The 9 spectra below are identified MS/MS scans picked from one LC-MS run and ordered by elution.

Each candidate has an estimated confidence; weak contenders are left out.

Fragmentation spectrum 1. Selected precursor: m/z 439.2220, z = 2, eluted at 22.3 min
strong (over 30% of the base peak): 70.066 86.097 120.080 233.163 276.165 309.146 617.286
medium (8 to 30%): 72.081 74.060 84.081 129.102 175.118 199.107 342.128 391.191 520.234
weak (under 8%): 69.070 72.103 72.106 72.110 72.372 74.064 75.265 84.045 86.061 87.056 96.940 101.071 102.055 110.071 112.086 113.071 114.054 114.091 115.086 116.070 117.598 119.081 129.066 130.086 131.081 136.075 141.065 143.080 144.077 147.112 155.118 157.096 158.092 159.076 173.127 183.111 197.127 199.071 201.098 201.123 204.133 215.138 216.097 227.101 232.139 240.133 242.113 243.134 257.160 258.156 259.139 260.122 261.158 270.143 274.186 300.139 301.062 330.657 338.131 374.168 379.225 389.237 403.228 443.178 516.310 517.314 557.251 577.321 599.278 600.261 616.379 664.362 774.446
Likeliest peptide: FIPEDTR
Assignment confidence: 0.99
Other candidates: none found
Mods: none
Formula: C39H60N10O13
Theoretical neutral mass: 876.4341 Da
Precursor mass error: -5.3 ppm
Matched intensity: 82%
Residues the ladder does not order: F1-I2
Fragment assignments: immonium P 70.066, immonium T 74.060, immonium E-H2O 84.045, immonium L/I 86.097, immonium E 102.055, immonium R-NH3 112.086, immonium F 120.080, y1-NH3 158.092, y1 175.118, int(PE-CO) 199.107, int(PE) 227.101, a2 233.163, y2-H2O 258.156, y2-NH3 259.139, b2 261.158, y2 276.165, y5-H2O^2+ 300.139, y5^2+ 309.146, int(PED) 342.128, y3-NH3 374.168, y3 391.191, int(PEDT) 443.178, y4 520.234, y5-H2O 599.278, y5-NH3 600.261, y5 617.286

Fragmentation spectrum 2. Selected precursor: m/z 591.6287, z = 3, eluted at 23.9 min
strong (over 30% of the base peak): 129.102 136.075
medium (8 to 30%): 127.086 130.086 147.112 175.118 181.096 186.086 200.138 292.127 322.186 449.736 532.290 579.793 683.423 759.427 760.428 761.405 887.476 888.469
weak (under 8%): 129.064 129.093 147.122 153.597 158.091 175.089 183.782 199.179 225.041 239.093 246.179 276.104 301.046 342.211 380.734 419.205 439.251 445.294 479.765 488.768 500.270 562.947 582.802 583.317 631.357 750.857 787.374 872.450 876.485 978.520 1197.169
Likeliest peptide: AKGQETPYHGTDELVK
Assignment confidence: 0.90
Other candidates: none found
Mods: none
Formula: C77H121N21O27
Theoretical neutral mass: 1771.8741 Da
Precursor mass error: -5.5 ppm
Matched intensity: 44%
Residues the ladder does not order: A1-K2, G3-T6, P7-Y8, G10-L14
Fragment assignments: y1-H2O 129.102, y1-NH3 130.086, immonium Y 136.075, y1 147.112, b2 200.138, y2 246.179, y8^2+ 449.736, y10^2+ 579.793, y7 761.405, y14^2+ 787.374

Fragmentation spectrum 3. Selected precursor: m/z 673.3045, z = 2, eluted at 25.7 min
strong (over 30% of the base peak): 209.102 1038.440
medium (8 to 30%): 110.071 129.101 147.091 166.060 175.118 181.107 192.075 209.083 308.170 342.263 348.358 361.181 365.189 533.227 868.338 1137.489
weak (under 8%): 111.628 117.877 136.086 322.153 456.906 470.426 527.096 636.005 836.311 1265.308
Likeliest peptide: AHVGIGYDGDADR
Assignment confidence: 0.99
Other candidates: none found
Mods: none
Formula: C56H84N18O21
Theoretical neutral mass: 1344.6058 Da
Precursor mass error: -8.5 ppm
Matched intensity: 60%
Residues the ladder does not order: A1-H2, G6-D8, G9-D10, A11-D12
Fragment assignments: immonium H 110.071, y1 175.118, a2 181.107, b2 209.102, b3 308.170, y3 361.181, b4 365.189, y5 533.227, y8 868.338, y10 1038.440

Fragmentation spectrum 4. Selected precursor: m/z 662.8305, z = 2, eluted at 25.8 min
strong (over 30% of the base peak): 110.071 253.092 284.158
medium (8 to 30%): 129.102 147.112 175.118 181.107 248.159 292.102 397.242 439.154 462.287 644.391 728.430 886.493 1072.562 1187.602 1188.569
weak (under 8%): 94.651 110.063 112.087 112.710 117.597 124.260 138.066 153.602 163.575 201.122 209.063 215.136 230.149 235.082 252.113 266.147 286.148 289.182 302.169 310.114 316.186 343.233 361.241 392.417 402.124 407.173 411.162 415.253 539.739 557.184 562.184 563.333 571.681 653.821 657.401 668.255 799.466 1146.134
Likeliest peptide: HDGESAAVAQAIR
Assignment confidence: 0.99
Other candidates: none found
Mods: none
Formula: C54H89N19O20
Theoretical neutral mass: 1323.6531 Da
Precursor mass error: -5.0 ppm
Matched intensity: 52%
Residues the ladder does not order: V8-I12
Fragment assignments: immonium H 110.071, immonium R-NH3 112.087, y1 175.118, b2-H2O 235.082, b2 253.092, b3-H2O 292.102, b3 310.114, a4 411.162, b4 439.154, p-H2O^2+ 653.821, y6 657.401, b7 668.255, y7 728.430, y8 799.466, y9 886.493, y11 1072.562, y12 1187.602

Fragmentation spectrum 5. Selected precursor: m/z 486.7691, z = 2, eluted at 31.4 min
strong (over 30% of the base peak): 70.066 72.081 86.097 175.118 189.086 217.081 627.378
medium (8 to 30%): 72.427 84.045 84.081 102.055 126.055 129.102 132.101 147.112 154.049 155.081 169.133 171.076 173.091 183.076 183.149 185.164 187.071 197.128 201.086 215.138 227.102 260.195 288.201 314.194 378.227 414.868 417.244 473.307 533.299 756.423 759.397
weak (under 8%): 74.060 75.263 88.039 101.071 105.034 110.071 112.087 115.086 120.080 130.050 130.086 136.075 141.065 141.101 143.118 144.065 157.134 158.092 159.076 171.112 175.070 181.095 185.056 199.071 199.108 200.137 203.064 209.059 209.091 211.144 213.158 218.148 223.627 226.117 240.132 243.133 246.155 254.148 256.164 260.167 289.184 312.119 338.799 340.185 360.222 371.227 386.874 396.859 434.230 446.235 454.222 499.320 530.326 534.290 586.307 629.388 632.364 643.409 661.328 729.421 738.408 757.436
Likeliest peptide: EAEGILAAAK
Assignment confidence: 0.99
Other candidates: none found
Mods: none
Formula: C42H73N11O15
Theoretical neutral mass: 971.5288 Da
Precursor mass error: -5.3 ppm
Matched intensity: 26%
Residues the ladder does not order: E1-A2, G4-I5
Fragment assignments: immonium E-H2O 84.045, immonium K-NH3 84.081, immonium L/I 86.097, a1 102.055, y1-H2O 129.102, y1-NH3 130.086, y1 147.112, a2 173.091, b2-H2O 183.076, y2-H2O 200.137, b2 201.086, y2 218.148, int(LAA) 256.164, y3 289.184, b3-H2O 312.119, y4 360.222, y5 473.307, y7 643.409
Likely co-fragmented peptide: SEEPIELR, charge 2, m/z 486.75; its peaks: y1 175.118, b2 217.081, y2 288.201, y3 417.244, y4 530.326, y5 627.378, y6 756.423

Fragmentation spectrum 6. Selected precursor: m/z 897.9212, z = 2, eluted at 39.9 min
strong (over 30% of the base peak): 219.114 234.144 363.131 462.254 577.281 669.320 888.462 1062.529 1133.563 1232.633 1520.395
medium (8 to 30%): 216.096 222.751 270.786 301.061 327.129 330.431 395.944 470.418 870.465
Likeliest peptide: AESGAM[+15.9949]VASSPTIDVESK
Assignment confidence: 0.90
Other candidates: none found
Mods: oxidation on M6
Formula: C73H123N19O31S
Theoretical neutral mass: 1793.8353 Da
Precursor mass error: -4.2 ppm
Matched intensity: 70%
Residues the ladder does not order: A1-M6, P11-I13, V15-E16, S17-K18
Fragment assignments: int(SGA) 216.096, y2 234.144, b4-H2O 327.129, int(SGAM[+15.9949]) 363.131, y4 462.254, y5 577.281, b8-CH4SO 669.320, y8 888.462, y10 1062.529, y11 1133.563, y12 1232.633

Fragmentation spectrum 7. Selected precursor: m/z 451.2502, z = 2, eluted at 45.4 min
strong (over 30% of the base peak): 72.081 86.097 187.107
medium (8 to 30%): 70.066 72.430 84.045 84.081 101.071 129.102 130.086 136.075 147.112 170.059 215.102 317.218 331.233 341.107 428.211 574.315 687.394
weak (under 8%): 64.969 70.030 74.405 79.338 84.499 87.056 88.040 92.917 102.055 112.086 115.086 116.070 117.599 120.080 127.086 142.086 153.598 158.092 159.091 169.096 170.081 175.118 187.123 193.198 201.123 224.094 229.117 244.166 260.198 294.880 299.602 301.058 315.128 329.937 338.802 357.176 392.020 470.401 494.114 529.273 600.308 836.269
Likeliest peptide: DVLDQALK
Assignment confidence: 0.98
Other candidates: none found
Mods: none
Formula: C39H68N10O14
Theoretical neutral mass: 900.4916 Da
Precursor mass error: -6.4 ppm
Matched intensity: 62%
Residues the ladder does not order: D1-V2, D4-Q5
Fragment assignments: immonium V 72.081, immonium Q-NH3 84.045, immonium K-NH3 84.081, immonium L/I 86.097, a1 88.040, immonium Q 101.071, y1-H2O 129.102, y1-NH3 130.086, y1 147.112, a2 187.107, int(LD-CO) 201.123, b2 215.102, int(LD) 229.117, y2 260.198, int(DQA) 315.128, y3 331.233, int(LDQ) 357.176, int(LDQA) 428.211, y5 574.315, y6 687.394

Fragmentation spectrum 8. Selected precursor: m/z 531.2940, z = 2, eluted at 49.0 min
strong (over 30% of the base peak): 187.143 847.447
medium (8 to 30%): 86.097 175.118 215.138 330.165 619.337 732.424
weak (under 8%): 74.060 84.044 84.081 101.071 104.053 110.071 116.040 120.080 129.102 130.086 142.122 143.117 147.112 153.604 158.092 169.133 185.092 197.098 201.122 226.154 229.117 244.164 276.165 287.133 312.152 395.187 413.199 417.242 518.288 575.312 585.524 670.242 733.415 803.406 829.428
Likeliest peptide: TIDITTIER
Assignment confidence: 0.99
Other candidates: none found
Mods: none
Formula: C45H80N12O17
Theoretical neutral mass: 1060.5764 Da
Precursor mass error: -2.8 ppm
Matched intensity: 79%
Residues the ladder does not order: T1-I2, I7-E8
Fragment assignments: a1 74.060, immonium E-H2O 84.044, immonium L/I 86.097, y1-NH3 158.092, y1 175.118, a2 187.143, int(ID-CO) 201.122, b2 215.138, int(ID) 229.117, y2-NH3 287.133, b3-H2O 312.152, b3 330.165, y3 417.242, y4 518.288, y5 619.337, y6 732.424, y7-H2O 829.428, y7 847.447

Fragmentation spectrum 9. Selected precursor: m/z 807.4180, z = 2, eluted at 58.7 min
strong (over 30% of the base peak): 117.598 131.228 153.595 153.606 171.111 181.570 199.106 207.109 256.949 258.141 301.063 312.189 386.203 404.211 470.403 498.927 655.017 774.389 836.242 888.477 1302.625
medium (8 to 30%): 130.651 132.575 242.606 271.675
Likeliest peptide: TPISAEQLEQIEQK
Assignment confidence: 0.90
Other candidates: none found
Mods: none
Formula: C69H116N18O26
Theoretical neutral mass: 1612.8308 Da
Precursor mass error: -5.8 ppm
Matched intensity: 39%
Residues the ladder does not order: T1-P2, S4-L8, E9-I11, E12-K14
Fragment assignments: a2 171.111, b2 199.106, y2-NH3 258.141, b3 312.189, y3-H2O 386.203, y3 404.211, y6 774.389

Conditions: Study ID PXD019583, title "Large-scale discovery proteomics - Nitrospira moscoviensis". The sample derives from Nitrospira moscoviensis. Recorded for this sample: run type: fraction series; strain: M-1; genome: NZ_CP011801.1; material: cells; medium: NOB mineral salts medium with nitrite; setting: membrane bioreactor, steady state; extract: soluble protein fraction, high pH reversed-phase fractionated; fraction: high pH fraction 2. The protease used was trypsin. Data acquired on Q Exactive.